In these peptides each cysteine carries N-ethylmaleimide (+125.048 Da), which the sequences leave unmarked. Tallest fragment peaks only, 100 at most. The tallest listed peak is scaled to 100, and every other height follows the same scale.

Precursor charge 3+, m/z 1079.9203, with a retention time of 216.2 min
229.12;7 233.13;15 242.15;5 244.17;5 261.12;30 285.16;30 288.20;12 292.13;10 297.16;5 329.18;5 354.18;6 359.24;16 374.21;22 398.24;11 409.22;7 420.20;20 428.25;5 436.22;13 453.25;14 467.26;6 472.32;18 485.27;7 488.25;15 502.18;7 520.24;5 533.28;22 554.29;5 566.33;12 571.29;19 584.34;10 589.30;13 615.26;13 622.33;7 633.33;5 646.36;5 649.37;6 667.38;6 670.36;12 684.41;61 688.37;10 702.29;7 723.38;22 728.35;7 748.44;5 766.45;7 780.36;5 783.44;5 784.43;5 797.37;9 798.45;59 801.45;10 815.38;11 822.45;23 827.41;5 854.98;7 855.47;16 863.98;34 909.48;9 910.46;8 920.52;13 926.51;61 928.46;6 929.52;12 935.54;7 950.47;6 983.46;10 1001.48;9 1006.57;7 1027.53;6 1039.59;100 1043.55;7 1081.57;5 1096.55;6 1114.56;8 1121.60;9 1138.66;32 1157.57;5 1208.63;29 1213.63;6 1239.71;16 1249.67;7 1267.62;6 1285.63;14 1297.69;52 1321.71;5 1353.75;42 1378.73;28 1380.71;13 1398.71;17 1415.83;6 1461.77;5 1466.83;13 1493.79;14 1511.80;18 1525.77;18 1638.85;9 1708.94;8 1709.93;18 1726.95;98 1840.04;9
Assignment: GQVLSVTVDEEQIIPYINTVLQNPDLALR (0.99)
Chemical formula: C144H237N37O47
Calculated mass: 3236.7293 Da
Error: +3.0 ppm
Bonds covered: 19 of 28
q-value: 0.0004
Protein match: Clathrin heavy chain (Chc, P29742)
Peak identities: 233.13 PY-CO internal; 242.15 QI internal; 261.12 PY internal; 285.16 b3; 288.20 y2; 329.18 INT internal; 359.24 y3; 374.21 IPY internal; 398.24 b4; 428.25 QVLS internal; 453.25 LQNP internal; 467.26 b5-H2O; 472.32 y4; 485.27 b5; 488.25 PYIN internal; 502.18 DEEQ internal; 566.33 b6-H2O; 584.34 b6; 589.30 PYINT internal; 667.38 b7-H2O; 684.41 y6; 688.37 PYINTV internal; 766.45 b8-H2O; 798.45 y7; 854.98 y15-H2O(2+); 855.47 y15-NH3(2+); 863.98 y15(2+); 909.48 y8-NH3; 920.52 y16(2+); 926.51 y8; 1039.59 y9; 1138.66 y10; 1157.57 b11; 1239.71 y11; 1267.62 b12-H2O; 1285.63 b12; 1353.75 y12; 1380.71 b13-H2O; 1398.71 b13; 1466.83 y13; 1493.79 b14-H2O; 1511.80 b14; 1708.94 y15-H2O; 1709.93 y15-NH3; 1726.95 y15; 1840.04 y16
Probable co-eluting peptide: DLYQLM(+15.99)GLSDAIVTNVFSR/2 at m/z 1079.55, with 229.12 b2; 409.22 y3; 520.24 b4; 622.33 y5; 633.33 b5; 723.38 y6; 780.36 b6; 822.45 y7; 935.54 y8; 950.47 b8; 1006.57 y9; 1121.60 y10; 1208.63 y11; 1321.71 y12; 1378.73 y13; 1525.77 y14; 1638.85 y15

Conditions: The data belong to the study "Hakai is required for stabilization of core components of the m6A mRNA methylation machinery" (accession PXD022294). Sample: Drosophila melanogaster. Sample details: strain: S2R+; material: cells; genotype: control knockdown (lacZ dsRNA). Proteolysis: trypsin. These are HCD spectra acquired on Q Exactive Plus.